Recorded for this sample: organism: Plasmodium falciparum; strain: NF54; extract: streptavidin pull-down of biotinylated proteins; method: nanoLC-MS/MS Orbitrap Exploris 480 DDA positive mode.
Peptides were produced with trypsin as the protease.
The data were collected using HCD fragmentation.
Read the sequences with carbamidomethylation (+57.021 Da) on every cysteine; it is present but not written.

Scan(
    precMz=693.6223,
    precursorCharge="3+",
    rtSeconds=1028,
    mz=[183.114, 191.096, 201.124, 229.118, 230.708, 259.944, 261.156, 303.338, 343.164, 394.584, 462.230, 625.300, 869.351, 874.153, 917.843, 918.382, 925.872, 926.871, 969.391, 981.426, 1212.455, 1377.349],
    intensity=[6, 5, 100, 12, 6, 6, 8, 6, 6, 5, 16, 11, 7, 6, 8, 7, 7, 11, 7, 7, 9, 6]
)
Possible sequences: {"DLNCNHLNEDNDYSNNK": "high"}
Modifications: only the fixed ones | Chemical formula: C82H123N27O35S | Theoretical neutral mass: 2077.8396 Da | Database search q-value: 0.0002 | Order not shown by the fragments: D1-L2, C4-L7, D10-D12, S14-N15, N16-K17
Peak labels:
  261.156 y2
  462.230 y4
  625.300 y5
  969.391 y8
  1212.455 y10
  925.872 y15^2
  229.118 b2
  343.164 b3
  981.426 b8
  201.124 a2